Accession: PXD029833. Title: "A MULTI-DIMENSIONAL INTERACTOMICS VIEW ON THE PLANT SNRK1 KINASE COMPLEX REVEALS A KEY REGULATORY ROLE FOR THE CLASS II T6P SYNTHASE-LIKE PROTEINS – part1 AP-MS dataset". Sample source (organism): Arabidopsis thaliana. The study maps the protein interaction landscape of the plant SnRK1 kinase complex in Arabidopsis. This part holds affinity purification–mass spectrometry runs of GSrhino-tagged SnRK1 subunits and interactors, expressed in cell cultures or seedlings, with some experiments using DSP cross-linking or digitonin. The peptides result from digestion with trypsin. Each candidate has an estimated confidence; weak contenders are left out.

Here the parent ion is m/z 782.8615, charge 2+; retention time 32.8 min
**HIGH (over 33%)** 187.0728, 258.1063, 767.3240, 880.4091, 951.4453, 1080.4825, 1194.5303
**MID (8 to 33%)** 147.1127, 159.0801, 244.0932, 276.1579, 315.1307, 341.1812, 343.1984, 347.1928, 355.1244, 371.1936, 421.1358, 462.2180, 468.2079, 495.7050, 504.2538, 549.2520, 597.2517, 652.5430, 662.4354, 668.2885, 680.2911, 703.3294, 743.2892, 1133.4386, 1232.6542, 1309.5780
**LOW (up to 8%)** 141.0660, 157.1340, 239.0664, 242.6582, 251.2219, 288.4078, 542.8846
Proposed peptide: GEALNEALSMSDAEK
Confidence in the match: 99%
Modifications: none | Molecular formula: C63H105N17O27S | Calculated monoisotopic mass: 1563.7087 Da | Precursor mass error: -0.1 ppm | Bonds covered: 13 of 14 | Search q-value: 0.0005 | Neutral mass: 1563.708 Da | Residues whose order the peaks leave open: G1-E2
Peak labels:
147.1127	y1
187.0728	b2
244.0932	NE internal
258.1063	b3
276.1579	y2
315.1307	NEA internal
343.1984	a4
347.1928	y3
371.1936	b4
421.1358	SMSD internal
462.2180	y4
468.2079	b5-NH3
549.2520	y5
597.2517	b6-NH3
668.2885	b7-NH3
680.2911	y6
767.3240	y7
880.4091	y8
951.4453	y9
1080.4825	y10
1194.5303	y11